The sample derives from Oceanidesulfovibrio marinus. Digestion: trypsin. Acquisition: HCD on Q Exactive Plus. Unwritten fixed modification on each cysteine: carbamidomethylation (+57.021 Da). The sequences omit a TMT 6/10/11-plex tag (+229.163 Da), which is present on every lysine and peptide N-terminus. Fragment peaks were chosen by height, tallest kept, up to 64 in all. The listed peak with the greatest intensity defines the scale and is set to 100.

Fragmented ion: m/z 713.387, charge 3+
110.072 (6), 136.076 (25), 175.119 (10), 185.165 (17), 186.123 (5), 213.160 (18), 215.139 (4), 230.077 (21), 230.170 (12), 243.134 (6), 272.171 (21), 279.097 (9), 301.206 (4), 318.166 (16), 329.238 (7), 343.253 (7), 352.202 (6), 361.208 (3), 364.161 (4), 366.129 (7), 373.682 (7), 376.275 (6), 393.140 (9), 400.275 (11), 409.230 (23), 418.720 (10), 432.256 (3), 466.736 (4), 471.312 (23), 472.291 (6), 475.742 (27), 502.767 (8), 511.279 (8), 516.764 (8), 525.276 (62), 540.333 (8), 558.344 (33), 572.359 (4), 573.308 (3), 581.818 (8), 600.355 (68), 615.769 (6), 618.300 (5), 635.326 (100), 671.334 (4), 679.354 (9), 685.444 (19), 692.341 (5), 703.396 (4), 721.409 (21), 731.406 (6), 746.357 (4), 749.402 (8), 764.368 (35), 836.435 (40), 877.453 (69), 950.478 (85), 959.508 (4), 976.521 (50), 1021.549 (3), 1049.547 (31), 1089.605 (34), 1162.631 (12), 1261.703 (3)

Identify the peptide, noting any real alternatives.
AVASYDNVLVLEPEHPR, almost certain, 99%

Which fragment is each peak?
y5 at 635.326 | b7 at 950.478 | y7 at 877.453 | y8 at 976.521 | b6 at 836.435 | y6 at 764.368 | y9 at 1089.605 | b4 at 558.344 | b8 at 1049.547 | imm. Y at 136.076 | b3 at 471.312 | y3 at 409.230 | y2 at 272.171 | b5 at 721.409 | int(DN) at 230.077 | int(VL) at 213.160 | int(VL-CO) at 185.165 | y5^2 at 318.166 | b9 at 1162.631 | cleaved tag at 230.170 | b2 at 400.275 | y1 at 175.119 | int(YDN) at 393.140 | int(YD) at 279.097 | b4-H2O at 540.333 | int(SYD) at 366.129 | y6-H2O^2 at 373.682 | imm. H at 110.072 | int(LE) at 243.134 | y5-NH3 at 618.300 | int(PEH) at 364.161 | b1 at 301.206 | b5-H2O at 703.396 | int(LE-CO) at 215.139 | y6-H2O at 746.357 | b10 at 1261.703 | a8 at 1021.549

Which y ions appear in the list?
y1, y2, y3, y5, y6, y7, y8 and y9.

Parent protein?
Uncharacterized protein (DQK91_01665, A0A6P1ZMY7), residues 122 to 138; the same sequence is also encoded elsewhere (other genes: 1).

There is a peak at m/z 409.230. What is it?
The signal at m/z 409.230 is annotated y3: the last 3 residues (HPR), charge 1+.